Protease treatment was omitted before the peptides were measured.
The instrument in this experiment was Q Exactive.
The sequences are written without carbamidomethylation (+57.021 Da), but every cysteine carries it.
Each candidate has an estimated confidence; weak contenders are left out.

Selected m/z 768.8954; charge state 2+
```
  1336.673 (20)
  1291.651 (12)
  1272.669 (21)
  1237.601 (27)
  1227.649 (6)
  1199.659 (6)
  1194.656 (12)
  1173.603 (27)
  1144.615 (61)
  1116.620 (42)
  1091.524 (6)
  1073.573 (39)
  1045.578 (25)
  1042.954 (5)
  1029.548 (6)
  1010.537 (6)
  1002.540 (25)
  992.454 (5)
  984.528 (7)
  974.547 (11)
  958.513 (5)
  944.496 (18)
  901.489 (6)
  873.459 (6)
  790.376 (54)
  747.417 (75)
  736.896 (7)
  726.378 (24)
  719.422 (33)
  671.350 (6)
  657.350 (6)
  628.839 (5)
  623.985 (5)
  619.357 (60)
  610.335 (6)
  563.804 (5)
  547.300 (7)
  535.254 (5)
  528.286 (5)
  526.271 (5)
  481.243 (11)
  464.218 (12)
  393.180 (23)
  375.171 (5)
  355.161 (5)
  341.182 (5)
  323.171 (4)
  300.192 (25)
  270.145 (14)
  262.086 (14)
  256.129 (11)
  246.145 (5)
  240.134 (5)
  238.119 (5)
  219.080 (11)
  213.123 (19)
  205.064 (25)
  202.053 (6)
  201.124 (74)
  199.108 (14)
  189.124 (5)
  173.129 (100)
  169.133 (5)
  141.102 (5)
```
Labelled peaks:
m/z 189.124: y2
m/z 246.145: y3
m/z 393.180: y4
m/z 464.218: y5
m/z 535.254: y6
m/z 790.376: y9
m/z 1237.601: y12
m/z 1336.673: y13
m/z 201.124: b2
m/z 300.192: b3
m/z 619.357: b5
m/z 747.417: b6
m/z 901.489: b8
m/z 1002.540: b9
m/z 1073.573: b10
m/z 1144.615: b11
m/z 1291.651: b12
m/z 375.171: y4-H2O
m/z 726.378: y9-CH4SO
m/z 1010.537: y11-CH4SO
m/z 1173.603: y12-CH4SO
m/z 1272.669: y13-CH4SO
m/z 984.528: b9-H2O
m/z 528.286: b10-H2O²⁺
m/z 563.804: b11-H2O²⁺
m/z 1227.649: b12-CH4SO
m/z 173.129: a2
m/z 719.422: a6
m/z 974.547: a9
m/z 1045.578: a10
m/z 1116.620: a11
m/z 736.896: prec-CH4SO²⁺
m/z 205.064: internal M(ox)G
m/z 219.080: internal AM(ox)
m/z 238.119: internal PGT-H2O
m/z 256.129: internal PGT
m/z 262.086: internal M(ox)GG
m/z 547.300: internal VYRQ
Matches:
1. TVVYRQPGTAAM(ox)GGL [confident, 99%]
Modified residues: oxidation on M12 | Theoretical neutral mass: 1535.7766 Da | Intensity explained: 83% | Protein match: Heme transporter HRG1 (Slc48a1, Q9D8M3) | Protein positions: 30-44 | Protein's organism: Mus musculus